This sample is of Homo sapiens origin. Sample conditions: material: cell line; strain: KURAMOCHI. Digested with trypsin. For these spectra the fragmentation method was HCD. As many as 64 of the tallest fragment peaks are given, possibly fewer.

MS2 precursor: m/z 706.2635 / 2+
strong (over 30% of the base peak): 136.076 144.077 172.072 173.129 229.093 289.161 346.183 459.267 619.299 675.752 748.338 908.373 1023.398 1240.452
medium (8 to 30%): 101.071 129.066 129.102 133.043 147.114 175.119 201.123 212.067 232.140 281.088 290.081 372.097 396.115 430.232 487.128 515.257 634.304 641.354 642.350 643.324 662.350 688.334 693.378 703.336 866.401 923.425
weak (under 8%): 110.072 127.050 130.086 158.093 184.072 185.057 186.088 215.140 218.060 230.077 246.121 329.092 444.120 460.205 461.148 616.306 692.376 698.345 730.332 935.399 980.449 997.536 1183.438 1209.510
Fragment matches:
- y1 +R, 175.119
- y2 +G, 232.140
- y3 +G, 289.161
- y4 +G, 346.183
- y5 +L, 459.267
- y6 +C(cam), 619.299
- y7 +E, 748.338
- y8 +C(cam), 908.373
- y9 +D, 1023.398
- y10 +C(cam), 1183.438
- y11 +G, 1240.452
- b1 +(carb)-Q, 172.072
- b2 +G, 229.093
- y1-NH3, 158.093
- y7-H2O, 730.332
- b2-NH3, 212.067
- b3-NH3, 372.097
- b4-NH3, 487.128
- a1, 144.077
- int(GC(cam)), 218.060
- int(C(cam)E), 290.081
- Q immonium, 101.071
- C(cam) immonium, 133.043
Candidate: (carb)-QGC(cam)DC(cam)EC(cam)LGGGR (confidence 99%)
Modified residues: carbamylation on the N-terminus, carbamidomethylation on C3, carbamidomethylation on C5 and carbamidomethylation on C7 | Theoretical neutral mass: 1410.5075 Da | Precursor mass error: +3.5 ppm | Intensity explained: 59% | Backbone bonds with an ion: 11 of 11 | Protein's organism: Homo sapiens | Observed mass: 1410.512 Da